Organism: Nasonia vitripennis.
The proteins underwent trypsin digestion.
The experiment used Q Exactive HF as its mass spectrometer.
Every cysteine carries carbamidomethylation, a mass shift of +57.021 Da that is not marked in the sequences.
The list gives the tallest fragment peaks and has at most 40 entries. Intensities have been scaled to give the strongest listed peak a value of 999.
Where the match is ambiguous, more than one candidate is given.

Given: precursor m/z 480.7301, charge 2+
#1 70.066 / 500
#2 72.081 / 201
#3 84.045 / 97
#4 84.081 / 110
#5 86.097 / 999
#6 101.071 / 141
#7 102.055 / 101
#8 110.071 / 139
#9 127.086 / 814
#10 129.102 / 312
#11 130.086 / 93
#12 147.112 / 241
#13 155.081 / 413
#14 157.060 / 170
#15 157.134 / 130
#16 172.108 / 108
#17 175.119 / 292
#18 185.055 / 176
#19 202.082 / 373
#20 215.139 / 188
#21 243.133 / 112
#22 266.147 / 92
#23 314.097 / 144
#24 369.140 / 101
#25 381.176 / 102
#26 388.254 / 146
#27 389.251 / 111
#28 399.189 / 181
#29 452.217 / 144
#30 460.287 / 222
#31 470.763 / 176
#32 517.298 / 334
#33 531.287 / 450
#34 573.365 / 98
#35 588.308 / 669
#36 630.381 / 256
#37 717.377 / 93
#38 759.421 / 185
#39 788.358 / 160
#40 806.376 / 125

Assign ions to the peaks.
127.086 a2, 588.308 y6, 70.066 Imm-P, 531.287 y5, 155.081 b2, 175.119 y1, 452.217 y8²⁺, 806.376 y7, 266.147 y5²⁺

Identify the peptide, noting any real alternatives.
GPW[+31.9898]GPTASR, 0.90

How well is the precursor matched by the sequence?
With a calculated m/z of 480.7303, the error comes to -0.5 ppm.

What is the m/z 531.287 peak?
You are looking at y5 at m/z 531.287, which corresponds to the last 5 residues (PTASR), charge 1+.

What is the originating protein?
RRM domain-containing protein (A0A7M7QUZ2), residues 593 to 601 (shared; other genes: 5).

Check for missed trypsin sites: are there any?
Count: 0.